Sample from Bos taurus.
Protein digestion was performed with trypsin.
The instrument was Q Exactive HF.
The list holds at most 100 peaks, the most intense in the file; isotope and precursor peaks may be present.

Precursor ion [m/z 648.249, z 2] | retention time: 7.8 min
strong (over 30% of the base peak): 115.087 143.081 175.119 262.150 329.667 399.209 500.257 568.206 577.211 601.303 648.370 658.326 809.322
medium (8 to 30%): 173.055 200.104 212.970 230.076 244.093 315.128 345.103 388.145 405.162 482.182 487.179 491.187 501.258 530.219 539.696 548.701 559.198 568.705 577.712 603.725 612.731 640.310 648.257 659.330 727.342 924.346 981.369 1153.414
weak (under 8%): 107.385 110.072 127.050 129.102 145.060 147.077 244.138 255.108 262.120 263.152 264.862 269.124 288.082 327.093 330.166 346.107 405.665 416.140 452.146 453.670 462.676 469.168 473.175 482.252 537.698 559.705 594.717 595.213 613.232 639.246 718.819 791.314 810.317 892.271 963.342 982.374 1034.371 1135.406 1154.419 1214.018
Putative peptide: AAGDGDC(+47.98)GTTHSR (0.90)
Chemical formula: C46H74N18O24S
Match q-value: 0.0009
Taxon: Bos taurus
Peak annotations: 175.119 -> y1, 262.150 -> y2, 399.209 -> y3, 500.257 -> y4, 601.303 -> y5, 658.326 -> y6, 329.667 -> y6^2+, 809.322 -> y7, 405.162 -> y7^2+, 924.346 -> y8, 462.676 -> y8^2+, 981.369 -> y9, 491.187 -> y9^2+, 548.701 -> y10^2+, 1153.414 -> y11, 577.211 -> y11^2+, 612.731 -> y12^2+, 143.081 -> b2, 200.104 -> b3, 315.128 -> b4, 487.179 -> b6, 244.138 -> y2-18, 640.310 -> y6-18, 791.314 -> y7-18, 453.670 -> y8-18^2+, 482.182 -> y9-18^2+, 539.696 -> y10-18^2+, 1135.406 -> y11-18, 568.206 -> y11-18^2+, 603.725 -> y12-18^2+, 469.168 -> b6-18, 115.087 -> a2, 639.246 -> p-18^2+, 145.060 -> int(GD-28), 173.055 -> int(GD), 230.076 -> int(GDG), 244.093 -> int(AGD), 288.082 -> int(DGD), 345.103 -> int(GDGD), 110.072 -> imm(H), 263.152 -> y2 13C, 330.166 -> y6^2+ 13C, 346.107 -> int(GDGD) 13C, 405.665 -> y7^2+ 13C, 501.258 -> y4 13C, 568.705 -> y11-18^2+ 13C, 577.712 -> y11^2+ 13C, 613.232 -> y12^2+ 13C, 659.330 -> y6 13C, 982.374 -> y9 13C, 1154.419 -> y11 13C